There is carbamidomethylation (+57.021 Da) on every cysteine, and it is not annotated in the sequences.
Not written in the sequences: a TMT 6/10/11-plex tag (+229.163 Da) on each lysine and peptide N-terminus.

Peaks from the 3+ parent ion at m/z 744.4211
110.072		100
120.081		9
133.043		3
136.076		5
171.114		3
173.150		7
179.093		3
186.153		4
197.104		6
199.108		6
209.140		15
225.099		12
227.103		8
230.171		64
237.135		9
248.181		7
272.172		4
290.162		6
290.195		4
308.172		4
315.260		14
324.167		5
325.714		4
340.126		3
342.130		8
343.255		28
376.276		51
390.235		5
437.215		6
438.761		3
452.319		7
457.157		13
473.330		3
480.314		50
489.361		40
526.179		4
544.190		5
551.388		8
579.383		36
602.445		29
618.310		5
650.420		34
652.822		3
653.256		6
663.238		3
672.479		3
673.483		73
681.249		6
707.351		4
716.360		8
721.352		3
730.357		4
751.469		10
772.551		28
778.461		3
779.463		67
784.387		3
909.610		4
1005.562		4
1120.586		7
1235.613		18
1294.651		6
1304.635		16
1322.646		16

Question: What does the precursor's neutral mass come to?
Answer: Neutral mass: 2230.241 Da; formula: (m/z − 1.00728) × 3.

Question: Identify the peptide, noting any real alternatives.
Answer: LHVAQ[Deamidated]PEN[Deamidated]DSHVALLK
Confidence: 99%
Next best: n/a

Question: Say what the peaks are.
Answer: y_1 = 376.276 | y_2 = 489.361 | y_3 = 602.445 | y_4 = 673.483 | y_5 = 772.551 | y_6 = 909.610 | b_1 = 343.255 | b_2 = 480.314 | b_3 = 579.383 | b_3++ = 290.195 | b_4 = 650.420 | b_4++ = 325.714 | b_5 = 779.463 | b_5++ = 390.235 | b_6++ = 438.761 | b_7 = 1005.562 | b_8 = 1120.586 | b_9 = 1235.613 | b_9++ = 618.310 | b_10 = 1322.646 | b_11++ = 730.357 | b_10-H2O = 1304.635 | b_10-H2O++ = 652.822 | b_11-H2O++ = 721.352 | a_1 = 315.260 | a_2 = 452.319 | a_3 = 551.388 | a_5 = 751.469 | a_10 = 1294.651 | internal VA = 171.114 | internal SH-CO = 197.104 | internal Q[Deamidated]P-CO = 199.108 | internal HV-CO = 209.140 | internal SH = 225.099 | internal Q[Deamidated]P = 227.103 | internal HV = 237.135 | internal HVA = 308.172 | internal SHV = 324.167 | internal DSH = 340.126 | internal PEN[Deamidated] = 342.130 | internal HVAQ[Deamidated] = 437.215 | internal PEN[Deamidated]D = 457.157 | internal PEN[Deamidated]DS = 544.190 | internal PEN[Deamidated]DSH = 681.249 | immonium H = 110.072 | whole tag = 230.171

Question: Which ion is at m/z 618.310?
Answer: The peak at m/z 618.310 belongs to b_9++, i.e. the first 9 residues (LHVAQPEND), charge 2+.

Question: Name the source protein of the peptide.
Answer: GPI inositol-deacylase (Pgap1, Q3UUQ7), residues 551 to 566.

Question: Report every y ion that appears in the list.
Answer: y1, y2, y3, y4, y5 and y6.

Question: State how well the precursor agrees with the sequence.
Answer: The calculated m/z equals 744.4194; accordingly, the error equals +2.3 ppm.